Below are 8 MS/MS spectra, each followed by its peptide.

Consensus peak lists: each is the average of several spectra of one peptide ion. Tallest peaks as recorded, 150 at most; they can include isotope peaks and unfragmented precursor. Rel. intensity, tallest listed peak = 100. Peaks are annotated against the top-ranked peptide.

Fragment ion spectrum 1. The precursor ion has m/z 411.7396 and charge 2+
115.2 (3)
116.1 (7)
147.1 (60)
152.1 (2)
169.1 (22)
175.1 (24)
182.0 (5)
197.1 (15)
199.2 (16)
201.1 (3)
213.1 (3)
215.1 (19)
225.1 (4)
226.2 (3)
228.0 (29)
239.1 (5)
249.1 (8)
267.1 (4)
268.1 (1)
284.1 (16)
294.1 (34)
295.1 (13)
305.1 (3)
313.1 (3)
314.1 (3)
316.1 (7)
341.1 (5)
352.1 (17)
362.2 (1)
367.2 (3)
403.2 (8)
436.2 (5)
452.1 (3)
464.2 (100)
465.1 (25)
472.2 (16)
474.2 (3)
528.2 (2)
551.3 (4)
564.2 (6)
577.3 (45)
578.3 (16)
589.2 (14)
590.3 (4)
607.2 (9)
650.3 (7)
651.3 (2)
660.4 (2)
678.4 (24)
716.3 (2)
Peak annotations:
- y(1), 147.1
- b(3)-H2O, 228.0
- y(2), 294.1
- b(4)-H2O, 341.1
- y(4), 464.2
- y(4) iso1, 465.1
- b(5), 472.2
- y(5), 577.3
- y(5) iso1, 578.3
- y(6)-H2O, 660.4
- y(6), 678.4
Potential peptides:
- GSTLLGFK [0.99]

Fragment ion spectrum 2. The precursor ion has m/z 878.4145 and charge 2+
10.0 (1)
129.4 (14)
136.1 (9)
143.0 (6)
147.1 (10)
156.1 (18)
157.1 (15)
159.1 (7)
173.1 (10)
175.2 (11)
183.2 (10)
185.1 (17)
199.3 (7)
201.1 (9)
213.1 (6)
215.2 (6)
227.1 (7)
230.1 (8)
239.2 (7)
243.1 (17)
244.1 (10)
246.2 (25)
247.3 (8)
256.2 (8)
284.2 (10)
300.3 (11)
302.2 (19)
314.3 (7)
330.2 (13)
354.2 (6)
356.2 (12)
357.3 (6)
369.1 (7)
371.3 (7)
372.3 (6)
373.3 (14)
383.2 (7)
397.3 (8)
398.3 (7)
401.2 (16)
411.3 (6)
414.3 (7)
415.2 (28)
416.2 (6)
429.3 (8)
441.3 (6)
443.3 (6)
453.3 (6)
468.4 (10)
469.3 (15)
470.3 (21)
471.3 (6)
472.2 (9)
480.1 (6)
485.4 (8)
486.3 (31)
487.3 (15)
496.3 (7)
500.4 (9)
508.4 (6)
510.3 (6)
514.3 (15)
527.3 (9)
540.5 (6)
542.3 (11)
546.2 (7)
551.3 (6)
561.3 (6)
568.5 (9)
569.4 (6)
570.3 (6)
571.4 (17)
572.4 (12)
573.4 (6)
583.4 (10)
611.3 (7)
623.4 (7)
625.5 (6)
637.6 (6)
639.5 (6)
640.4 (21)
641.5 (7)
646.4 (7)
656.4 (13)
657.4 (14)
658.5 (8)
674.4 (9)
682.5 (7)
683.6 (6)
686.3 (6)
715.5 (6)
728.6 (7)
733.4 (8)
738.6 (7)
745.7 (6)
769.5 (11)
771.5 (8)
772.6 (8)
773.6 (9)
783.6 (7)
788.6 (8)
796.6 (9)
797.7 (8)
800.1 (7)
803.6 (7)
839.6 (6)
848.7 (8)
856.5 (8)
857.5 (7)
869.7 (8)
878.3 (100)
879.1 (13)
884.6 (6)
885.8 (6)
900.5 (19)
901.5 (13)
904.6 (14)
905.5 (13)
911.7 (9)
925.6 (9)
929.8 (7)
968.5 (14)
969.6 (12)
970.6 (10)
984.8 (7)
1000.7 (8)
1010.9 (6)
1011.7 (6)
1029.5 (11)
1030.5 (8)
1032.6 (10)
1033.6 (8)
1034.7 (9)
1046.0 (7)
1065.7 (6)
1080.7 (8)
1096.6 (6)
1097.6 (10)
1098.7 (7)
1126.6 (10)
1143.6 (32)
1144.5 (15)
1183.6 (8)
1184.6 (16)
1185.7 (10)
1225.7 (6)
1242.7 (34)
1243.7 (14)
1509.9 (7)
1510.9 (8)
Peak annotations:
- y(1), 156.1
- b(2), 185.1
- y(2), 243.1
- b(3), 300.3
- y(3), 356.2
- b(4)-H2O, 397.3
- b(4), 415.2
- b(4) iso1, 416.2
- y(4)-NH3, 453.3
- y(4), 470.3
- y(4) iso1, 471.3
- a(5), 486.3
- b(5)-H2O, 496.3
- b(5), 514.3
- y(5), 583.4
- y(6), 640.4
- y(6) iso1, 641.5
- y(7), 769.5
- b(8), 856.5
- precursor-H2O(2+), 869.7
- y(8), 900.5
- y(8) iso1, 901.5
- y(9), 1029.5
- y(9) iso1, 1030.5
- y(10), 1143.6
- y(10) iso1, 1144.5
- y(11)-NH3, 1225.7
- y(11), 1242.7
- y(11) iso1, 1243.7
Potential peptides:
- LADDVVNEMEGLNISH [0.99]

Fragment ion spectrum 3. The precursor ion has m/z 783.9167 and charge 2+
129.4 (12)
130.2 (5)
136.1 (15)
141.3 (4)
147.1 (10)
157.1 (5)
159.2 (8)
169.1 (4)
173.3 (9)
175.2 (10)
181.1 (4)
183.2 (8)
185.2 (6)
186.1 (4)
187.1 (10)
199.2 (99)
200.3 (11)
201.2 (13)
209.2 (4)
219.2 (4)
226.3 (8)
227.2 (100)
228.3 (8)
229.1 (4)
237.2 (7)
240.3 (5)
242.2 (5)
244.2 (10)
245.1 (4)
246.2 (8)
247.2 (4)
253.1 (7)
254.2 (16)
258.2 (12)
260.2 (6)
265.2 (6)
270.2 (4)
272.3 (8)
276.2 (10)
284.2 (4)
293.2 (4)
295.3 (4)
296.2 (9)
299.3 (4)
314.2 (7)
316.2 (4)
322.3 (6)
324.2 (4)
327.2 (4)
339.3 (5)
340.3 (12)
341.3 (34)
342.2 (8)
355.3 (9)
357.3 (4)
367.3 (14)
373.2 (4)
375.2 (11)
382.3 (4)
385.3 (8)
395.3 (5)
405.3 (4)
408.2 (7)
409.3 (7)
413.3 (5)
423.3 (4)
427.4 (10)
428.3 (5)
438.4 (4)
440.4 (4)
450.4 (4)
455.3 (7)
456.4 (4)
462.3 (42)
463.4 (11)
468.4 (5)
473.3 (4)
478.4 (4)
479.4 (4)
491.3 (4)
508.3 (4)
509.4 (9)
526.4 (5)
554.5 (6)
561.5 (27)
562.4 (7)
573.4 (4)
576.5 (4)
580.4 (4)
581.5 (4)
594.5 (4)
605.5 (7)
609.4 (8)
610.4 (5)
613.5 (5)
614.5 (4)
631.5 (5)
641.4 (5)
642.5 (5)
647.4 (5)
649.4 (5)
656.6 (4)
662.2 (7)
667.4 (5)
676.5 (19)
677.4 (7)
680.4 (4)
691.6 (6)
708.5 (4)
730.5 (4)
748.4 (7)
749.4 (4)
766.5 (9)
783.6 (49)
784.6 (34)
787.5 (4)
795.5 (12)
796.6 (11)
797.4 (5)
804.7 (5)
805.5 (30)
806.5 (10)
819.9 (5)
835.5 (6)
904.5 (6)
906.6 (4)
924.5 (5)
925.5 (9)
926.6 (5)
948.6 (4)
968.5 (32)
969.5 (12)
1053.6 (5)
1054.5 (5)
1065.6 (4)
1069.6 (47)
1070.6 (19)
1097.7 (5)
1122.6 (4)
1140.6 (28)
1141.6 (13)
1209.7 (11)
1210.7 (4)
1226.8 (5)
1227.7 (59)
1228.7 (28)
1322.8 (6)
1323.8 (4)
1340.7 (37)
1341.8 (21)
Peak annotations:
- immonium Y, 136.1
- y(1), 147.1
- a(2), 199.2
- b(2)-H2O, 209.2
- b(2), 227.2
- y(2)-H2O, 258.2
- y(2), 276.2
- b(3)-H2O, 322.3
- b(3), 340.3
- y(3)-H2O, 357.3
- y(3), 375.2
- b(4)-H2O, 409.3
- b(4), 427.4
- y(4), 462.3
- y(4) iso1, 463.4
- y(5), 561.5
- y(5) iso1, 562.4
- y(6), 676.5
- y(6) iso1, 677.4
- y(7)-H2O, 787.5
- y(7), 805.5
- y(7) iso1, 806.5
- y(8), 968.5
- y(8) iso1, 969.5
- y(9), 1069.6
- y(9) iso1, 1070.6
- y(10)-H2O, 1122.6
- y(10), 1140.6
- y(10) iso1, 1141.6
- y(11)-H2O, 1209.7
- y(11), 1227.7
- y(11) iso1, 1228.7
- y(12)-H2O, 1322.8
- y(12)-H2O iso1, 1323.8
- y(12), 1340.7
- y(12) iso1, 1341.8
Potential peptides:
- ILLSATYEDVSVEK [0.99]

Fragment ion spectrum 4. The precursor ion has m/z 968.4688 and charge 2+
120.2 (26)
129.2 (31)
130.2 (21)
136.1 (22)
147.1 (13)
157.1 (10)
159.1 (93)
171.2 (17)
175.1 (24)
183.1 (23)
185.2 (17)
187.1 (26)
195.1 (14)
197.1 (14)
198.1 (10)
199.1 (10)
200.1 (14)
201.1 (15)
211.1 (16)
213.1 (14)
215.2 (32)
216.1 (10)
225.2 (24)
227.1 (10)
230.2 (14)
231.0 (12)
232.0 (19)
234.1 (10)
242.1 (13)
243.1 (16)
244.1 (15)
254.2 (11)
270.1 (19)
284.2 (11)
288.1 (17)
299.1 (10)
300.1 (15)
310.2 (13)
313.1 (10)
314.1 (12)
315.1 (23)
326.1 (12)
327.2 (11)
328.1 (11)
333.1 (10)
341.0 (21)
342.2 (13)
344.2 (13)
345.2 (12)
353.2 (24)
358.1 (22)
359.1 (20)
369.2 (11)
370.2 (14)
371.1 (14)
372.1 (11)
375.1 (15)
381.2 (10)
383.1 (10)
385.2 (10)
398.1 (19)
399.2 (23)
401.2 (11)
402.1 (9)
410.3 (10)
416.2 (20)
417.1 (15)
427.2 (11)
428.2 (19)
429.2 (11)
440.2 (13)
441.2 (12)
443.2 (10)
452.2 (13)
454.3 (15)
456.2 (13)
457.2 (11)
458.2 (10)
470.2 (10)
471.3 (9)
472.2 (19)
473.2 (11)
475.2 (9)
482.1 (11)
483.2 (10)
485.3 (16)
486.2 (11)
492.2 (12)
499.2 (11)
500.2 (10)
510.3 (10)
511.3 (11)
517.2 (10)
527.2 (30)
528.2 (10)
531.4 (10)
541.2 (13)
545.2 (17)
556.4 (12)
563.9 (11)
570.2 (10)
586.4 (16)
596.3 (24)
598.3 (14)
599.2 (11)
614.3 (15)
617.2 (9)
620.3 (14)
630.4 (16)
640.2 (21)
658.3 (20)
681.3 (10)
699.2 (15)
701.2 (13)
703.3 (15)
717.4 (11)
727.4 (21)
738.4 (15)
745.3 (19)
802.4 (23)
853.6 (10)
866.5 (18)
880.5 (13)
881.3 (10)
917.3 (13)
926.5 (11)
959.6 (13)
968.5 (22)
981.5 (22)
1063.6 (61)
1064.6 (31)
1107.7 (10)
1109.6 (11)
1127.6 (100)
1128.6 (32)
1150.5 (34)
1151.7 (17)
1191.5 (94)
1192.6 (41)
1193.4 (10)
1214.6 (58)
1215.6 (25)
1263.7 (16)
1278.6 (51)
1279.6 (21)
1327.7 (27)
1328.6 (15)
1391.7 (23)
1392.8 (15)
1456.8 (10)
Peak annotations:
- b(2), 129.2
- y(1)-H2O, 157.1
- immonium W, 159.1
- y(1), 175.1
- y(2), 232.0
- b(3), 315.1
- y(3)-NH3, 328.1
- y(3), 345.2
- b(4)-H2O, 398.1
- b(4), 416.2
- y(4)-NH3, 475.2
- y(4), 492.2
- a(5), 517.2
- b(5)-H2O, 527.2
- b(5)-H2O iso1, 528.2
- b(5), 545.2
- y(5), 620.3
- b(6), 658.3
- a(7), 717.4
- b(7)-H2O, 727.4
- b(7), 745.3
- y(7), 866.5
- precursor-H2O(2+), 959.6
- y(8), 981.5
- y(10), 1191.5
- y(10) iso1, 1192.6
- y(11), 1278.6
- y(11) iso1, 1279.6
- y(12), 1391.7
- y(12) iso1, 1392.8
Potential peptides:
- GAWTELSPLDVM(ox)QM(ox)LGR [0.99]

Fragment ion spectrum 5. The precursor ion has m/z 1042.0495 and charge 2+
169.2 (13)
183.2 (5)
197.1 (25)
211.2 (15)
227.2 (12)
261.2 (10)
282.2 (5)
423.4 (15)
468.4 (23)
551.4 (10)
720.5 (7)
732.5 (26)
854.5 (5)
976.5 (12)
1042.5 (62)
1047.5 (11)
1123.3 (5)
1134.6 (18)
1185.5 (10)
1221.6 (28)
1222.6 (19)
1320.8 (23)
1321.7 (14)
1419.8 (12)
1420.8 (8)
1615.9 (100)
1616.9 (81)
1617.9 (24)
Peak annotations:
- y(2), 261.2
- b(5), 468.4
- y(7), 732.5
- y(9), 976.5
- y(10), 1047.5
- y(11), 1134.6
- y(12), 1221.6
- y(12) iso1, 1222.6
- y(13), 1320.8
- y(13) iso1, 1321.7
- y(14), 1419.8
- y(14) iso1, 1420.8
- y(16), 1615.9
- y(16) iso1, 1616.9
Potential peptides:
- IAALVPVVVSSAEDGDEVANK [0.90]

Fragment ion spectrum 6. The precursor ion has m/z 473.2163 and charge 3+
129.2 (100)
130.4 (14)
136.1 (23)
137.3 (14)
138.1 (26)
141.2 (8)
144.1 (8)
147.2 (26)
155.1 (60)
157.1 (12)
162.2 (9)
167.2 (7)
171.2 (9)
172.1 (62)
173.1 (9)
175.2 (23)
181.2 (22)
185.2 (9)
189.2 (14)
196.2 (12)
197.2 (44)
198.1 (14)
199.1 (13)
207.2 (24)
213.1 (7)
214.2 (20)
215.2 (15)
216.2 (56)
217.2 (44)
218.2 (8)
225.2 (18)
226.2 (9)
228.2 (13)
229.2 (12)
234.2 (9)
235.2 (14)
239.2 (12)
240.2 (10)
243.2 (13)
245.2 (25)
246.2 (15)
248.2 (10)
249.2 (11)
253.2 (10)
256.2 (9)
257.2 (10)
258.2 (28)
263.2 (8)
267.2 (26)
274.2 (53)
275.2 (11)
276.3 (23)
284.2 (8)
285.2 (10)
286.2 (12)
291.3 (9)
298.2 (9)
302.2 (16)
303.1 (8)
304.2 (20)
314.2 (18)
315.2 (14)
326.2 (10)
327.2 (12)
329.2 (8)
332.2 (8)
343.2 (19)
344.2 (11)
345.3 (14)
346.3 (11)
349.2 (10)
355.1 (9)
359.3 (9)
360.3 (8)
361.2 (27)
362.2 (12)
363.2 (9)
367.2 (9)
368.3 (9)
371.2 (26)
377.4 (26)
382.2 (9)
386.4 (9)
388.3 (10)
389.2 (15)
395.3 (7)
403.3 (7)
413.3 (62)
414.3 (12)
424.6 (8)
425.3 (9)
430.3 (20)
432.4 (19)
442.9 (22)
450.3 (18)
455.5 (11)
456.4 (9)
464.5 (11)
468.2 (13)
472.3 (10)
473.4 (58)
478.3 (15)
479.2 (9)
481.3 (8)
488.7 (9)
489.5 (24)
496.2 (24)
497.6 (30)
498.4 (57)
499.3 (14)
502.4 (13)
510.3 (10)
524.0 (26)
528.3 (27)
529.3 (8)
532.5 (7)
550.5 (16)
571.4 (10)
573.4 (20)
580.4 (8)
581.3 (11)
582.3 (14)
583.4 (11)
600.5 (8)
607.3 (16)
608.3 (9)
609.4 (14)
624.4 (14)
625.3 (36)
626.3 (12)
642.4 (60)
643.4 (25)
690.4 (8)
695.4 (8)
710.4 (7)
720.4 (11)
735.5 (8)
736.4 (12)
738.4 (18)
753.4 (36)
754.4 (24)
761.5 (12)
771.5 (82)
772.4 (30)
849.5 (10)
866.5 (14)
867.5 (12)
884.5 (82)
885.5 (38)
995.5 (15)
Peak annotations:
- y(1)-H2O, 129.2
- a(2), 144.1
- y(1), 147.2
- b(2)-NH3, 155.1
- b(2), 172.1
- y(2)-H2O or y(6)(3+), 258.2
- y(2), 276.3
- a(3), 291.3
- b(3)-NH3, 302.2
- y(6)(2+), 386.4
- y(3)-H2O, 395.3
- y(3), 413.3
- y(3) iso1, 414.3
- y(7)(2+), 442.9
- y(4)-H2O, 510.3
- y(4), 528.3
- y(4) iso1, 529.3
- y(9)(2+), 550.5
- y(5)-NH3, 625.3
- y(5)-NH3 iso1, 626.3
- y(5), 642.4
- y(5) iso1, 643.4
- y(6), 771.5
- y(6) iso1, 772.4
- y(7), 884.5
- y(7) iso1, 885.5
Potential peptides:
- GNFSQLENDHEK [0.99]

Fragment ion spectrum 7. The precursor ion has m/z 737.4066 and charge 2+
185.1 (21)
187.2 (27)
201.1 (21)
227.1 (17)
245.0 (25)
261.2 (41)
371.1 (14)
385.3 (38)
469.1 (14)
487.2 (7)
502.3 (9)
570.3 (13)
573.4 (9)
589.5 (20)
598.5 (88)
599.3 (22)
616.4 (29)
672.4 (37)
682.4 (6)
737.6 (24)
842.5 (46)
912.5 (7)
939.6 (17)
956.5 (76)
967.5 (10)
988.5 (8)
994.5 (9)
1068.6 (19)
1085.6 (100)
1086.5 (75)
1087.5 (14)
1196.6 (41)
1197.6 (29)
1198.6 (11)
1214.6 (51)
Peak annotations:
- b(2), 261.2
- b(3)-H2O, 371.1
- y(7), 842.5
- y(8)-NH3, 939.6
- y(8), 956.5
- y(9)-NH3, 1068.6
- y(9), 1085.6
- y(9) iso1, 1086.5
- y(10)-NH3, 1196.6
- y(10)-NH3 iso1, 1197.6
Potential peptides:
- FLQENNLDLIVR [0.90]

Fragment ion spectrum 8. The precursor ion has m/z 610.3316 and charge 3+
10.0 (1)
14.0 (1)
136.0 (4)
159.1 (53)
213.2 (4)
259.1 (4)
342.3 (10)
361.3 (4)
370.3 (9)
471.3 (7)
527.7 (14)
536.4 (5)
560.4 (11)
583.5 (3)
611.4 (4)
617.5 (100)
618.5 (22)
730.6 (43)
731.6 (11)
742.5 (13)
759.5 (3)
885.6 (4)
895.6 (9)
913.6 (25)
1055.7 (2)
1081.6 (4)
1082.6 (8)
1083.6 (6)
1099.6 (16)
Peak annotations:
- immonium W, 159.1
- y(3), 361.3
- y(5)-H2O, 471.3
- y(6), 560.4
- y(7), 617.5
- y(7) iso1, 618.5
- y(8), 730.6
- y(8) iso1, 731.6
- b(6), 742.5
- a(8), 885.6
- b(8)-H2O, 895.6
- b(8), 913.6
- b(9)-H2O, 1081.6
- b(9)-NH3, 1082.6
- b(9)-NH3 iso1, 1083.6
- b(9), 1099.6
Potential peptides:
- KLEEELNGWLGAAGLTK [0.90]

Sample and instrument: The sample was prepared from Zea mays. Fragmentation by HCD. Expect fragment mass errors of up to 0.5 m/z.